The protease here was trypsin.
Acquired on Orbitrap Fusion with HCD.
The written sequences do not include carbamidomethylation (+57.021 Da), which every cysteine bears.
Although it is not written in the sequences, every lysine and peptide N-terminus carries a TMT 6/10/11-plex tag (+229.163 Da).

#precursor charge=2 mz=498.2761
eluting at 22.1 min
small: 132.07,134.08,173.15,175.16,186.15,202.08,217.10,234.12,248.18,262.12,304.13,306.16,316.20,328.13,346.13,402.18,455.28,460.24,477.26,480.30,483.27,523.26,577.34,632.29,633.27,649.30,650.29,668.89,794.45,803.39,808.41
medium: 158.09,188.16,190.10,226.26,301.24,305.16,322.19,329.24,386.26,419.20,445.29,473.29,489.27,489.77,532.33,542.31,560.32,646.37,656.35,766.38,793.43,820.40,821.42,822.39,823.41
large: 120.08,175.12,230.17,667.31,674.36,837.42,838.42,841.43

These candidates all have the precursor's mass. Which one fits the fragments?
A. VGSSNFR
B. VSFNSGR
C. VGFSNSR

A
The b and y ions that match come to 9 for A, 3 for B and 4 for C.

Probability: 0.99
What each peak is: y1 at 175.12; y2 at 322.19; y4 at 523.26; y6 at 667.31; b1 at 329.24; b2 at 386.26; b3 at 473.29; b4 at 560.32; b5 at 674.36; y1-NH3 at 158.09; y2-NH3 at 305.16; y3-NH3 at 419.20; y6-NH3 at 650.29; b3-H2O at 455.28; b4-H2O at 542.31; b5-H2O at 656.35; a1 at 301.24; a3 at 445.29; a4 at 532.33; a5 at 646.37; precursor-H2O++ at 489.27; precursor-NH3++ at 489.77; SN internal at 202.08; NF-CO internal at 234.12; NF internal at 262.12; GSSN internal at 346.13; Imm-F at 120.08; cleaved tag at 230.17